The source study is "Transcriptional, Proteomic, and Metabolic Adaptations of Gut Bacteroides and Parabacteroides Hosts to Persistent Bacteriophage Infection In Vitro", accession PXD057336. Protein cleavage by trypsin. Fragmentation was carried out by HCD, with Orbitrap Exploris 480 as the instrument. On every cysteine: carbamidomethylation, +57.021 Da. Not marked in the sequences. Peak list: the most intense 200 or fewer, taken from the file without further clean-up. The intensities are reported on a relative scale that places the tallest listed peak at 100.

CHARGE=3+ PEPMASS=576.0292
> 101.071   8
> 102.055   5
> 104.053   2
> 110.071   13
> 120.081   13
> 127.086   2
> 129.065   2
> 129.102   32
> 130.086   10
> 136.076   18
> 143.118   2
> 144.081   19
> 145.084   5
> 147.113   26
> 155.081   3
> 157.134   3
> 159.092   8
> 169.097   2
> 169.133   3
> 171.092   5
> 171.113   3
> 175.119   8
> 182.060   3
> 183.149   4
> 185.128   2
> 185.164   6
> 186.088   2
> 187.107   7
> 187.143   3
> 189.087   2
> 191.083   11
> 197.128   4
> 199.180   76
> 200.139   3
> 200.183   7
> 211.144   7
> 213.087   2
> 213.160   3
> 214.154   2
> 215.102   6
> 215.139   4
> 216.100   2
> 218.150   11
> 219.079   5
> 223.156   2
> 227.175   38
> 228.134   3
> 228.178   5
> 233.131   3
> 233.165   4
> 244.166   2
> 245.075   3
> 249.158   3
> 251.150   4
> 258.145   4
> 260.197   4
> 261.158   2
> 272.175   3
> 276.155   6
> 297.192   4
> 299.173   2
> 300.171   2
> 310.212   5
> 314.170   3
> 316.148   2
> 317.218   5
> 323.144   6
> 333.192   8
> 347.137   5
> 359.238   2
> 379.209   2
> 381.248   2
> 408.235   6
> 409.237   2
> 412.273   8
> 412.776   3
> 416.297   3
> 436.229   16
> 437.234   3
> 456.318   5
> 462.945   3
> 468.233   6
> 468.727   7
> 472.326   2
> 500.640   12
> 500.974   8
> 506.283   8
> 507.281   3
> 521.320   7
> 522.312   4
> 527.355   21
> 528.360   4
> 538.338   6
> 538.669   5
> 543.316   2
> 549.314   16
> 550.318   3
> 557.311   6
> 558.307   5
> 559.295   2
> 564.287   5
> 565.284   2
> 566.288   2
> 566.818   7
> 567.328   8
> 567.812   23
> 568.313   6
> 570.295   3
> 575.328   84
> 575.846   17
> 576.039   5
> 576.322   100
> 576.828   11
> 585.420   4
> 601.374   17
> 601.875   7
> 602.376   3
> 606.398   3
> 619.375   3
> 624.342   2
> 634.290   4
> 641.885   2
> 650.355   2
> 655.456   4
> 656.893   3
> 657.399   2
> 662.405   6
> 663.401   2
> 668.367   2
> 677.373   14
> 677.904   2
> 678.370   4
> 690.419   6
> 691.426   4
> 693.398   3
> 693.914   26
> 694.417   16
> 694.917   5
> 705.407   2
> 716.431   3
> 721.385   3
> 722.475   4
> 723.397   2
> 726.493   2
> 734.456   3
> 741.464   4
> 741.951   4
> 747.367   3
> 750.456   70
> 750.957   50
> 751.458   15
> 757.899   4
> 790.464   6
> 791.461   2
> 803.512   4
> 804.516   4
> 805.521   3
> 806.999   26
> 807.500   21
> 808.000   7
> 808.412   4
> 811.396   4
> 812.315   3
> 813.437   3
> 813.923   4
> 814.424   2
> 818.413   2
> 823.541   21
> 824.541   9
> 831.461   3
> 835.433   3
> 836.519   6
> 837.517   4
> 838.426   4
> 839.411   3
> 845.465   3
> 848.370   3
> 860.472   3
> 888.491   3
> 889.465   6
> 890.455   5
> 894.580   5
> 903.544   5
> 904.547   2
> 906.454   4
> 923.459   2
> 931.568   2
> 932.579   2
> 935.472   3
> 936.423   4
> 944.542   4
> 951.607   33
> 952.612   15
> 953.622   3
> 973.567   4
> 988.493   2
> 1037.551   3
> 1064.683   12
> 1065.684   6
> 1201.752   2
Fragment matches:
y1 +K: 147.113
y2 +A: 218.150
y3 +V: 317.218
y5 +PI: 527.355
y6 +K: 655.456
y7 +A: 726.493
y8 +P: 823.541
y8++: 412.273
y9 +A: 894.580
y10 +G: 951.607
y11 +I: 1064.683
y12 +H: 1201.752
y12++: 601.374
y14++ +GQ: 693.914
y14+++: 462.945
y15++ +L: 750.456
y15+++: 500.640
y16++ +L: 806.999
y16+++: 538.338
b2 +IL: 227.175
b6: 662.405
b9 +IGA: 903.544
y1-H2O: 129.102
y1-NH3: 130.086
y2-H2O: 200.139
y13-NH3++: 656.893
y15-NH3++: 741.951
a2: 199.180
internal GA: 129.065
internal LG-CO: 143.118
internal AP: 169.097
internal LG: 171.113
internal PI-CO: 183.149
internal IV-CO: 185.164
internal GQ: 186.088
internal PI: 211.144
internal IV: 213.160
internal HI-CO: 223.156
internal HI: 251.150
internal PAK: 297.192
internal LGQ: 299.173
internal PIV: 310.212
internal GQH: 323.144
internal QHI: 379.209
internal PIVA: 381.248
internal LGQH: 436.229
internal PAKPIV: 606.398
Q immonium: 101.071
H immonium: 110.071
a2 iso1: 200.183
b2 iso1: 228.178
y8++ iso1: 412.776
internal LGQH iso1: 437.234
y15+++ iso1: 500.974
y5 iso1: 528.360
y16+++ iso1: 538.669
y12++ iso1: 601.875
y12++ iso2: 602.376
y13-NH3++ iso1: 657.399
y14++ iso1: 694.417
y14++ iso2: 694.917
y15++ iso1: 750.957
y15++ iso2: 751.458
y16++ iso1: 807.500
y16++ iso2: 808.000
y8 iso1: 824.541
b9 iso1: 904.547
y10 iso1: 952.612
y10 iso2: 953.622
y11 iso1: 1065.684
Match: ILLGQHIGAPAKPIVAK 0.50 / ILLGQHIGAPAKPLVAK 0.50